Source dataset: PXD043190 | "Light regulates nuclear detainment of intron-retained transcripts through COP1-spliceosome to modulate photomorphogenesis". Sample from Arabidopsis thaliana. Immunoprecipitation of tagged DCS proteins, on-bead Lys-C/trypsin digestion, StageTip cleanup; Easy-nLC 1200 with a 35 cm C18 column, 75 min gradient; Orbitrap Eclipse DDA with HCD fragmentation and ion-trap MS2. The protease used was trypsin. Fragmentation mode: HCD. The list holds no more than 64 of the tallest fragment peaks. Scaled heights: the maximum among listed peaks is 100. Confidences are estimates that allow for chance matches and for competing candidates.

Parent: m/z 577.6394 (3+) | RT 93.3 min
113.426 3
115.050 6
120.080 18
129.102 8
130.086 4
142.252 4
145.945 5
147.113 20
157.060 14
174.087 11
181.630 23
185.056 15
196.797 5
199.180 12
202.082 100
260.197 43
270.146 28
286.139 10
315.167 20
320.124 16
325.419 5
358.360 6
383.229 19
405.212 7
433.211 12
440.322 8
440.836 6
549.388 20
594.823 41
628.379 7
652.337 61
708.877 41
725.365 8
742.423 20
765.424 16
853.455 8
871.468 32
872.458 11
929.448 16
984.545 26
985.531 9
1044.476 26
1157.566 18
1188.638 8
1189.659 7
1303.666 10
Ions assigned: y1 +K (147.113) | y2 +L (260.197) | y5 +RPD (628.379) | y6 +N (742.423) | y7 +E (871.468) | y8 +I (984.545) | y10 +GF (1188.638) | y10 2+ (594.823) | y11 +D (1303.666) | y11 2+ (652.337) | y12 2+ +L (708.877) | y13 2+ +L (765.424) | b2 +SN (202.082) | b3 +L (315.167) | y1-H2O (129.102) | y1-NH3 (130.086) | y7-H2O (853.455) | b2-NH3 (185.056) | a2 (174.087) | internal LDG (286.139) | internal DGF (320.124) | internal LDGF (433.211) | Imm-F (120.080)
ID: SNLLDGFIENRPDLK (confidence 99%)
Molecular formula: C76H123N21O25 | Monoisotopic mass: 1729.8999 Da | Precursor mass error: -2.0 ppm | Matched intensity: 67% | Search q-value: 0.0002 | Neutral mass: 1729.896 Da | Cleavage: one end was not made by the enzyme | Residues whose order the peaks leave open: S1-N2, G6-F7, R11-D13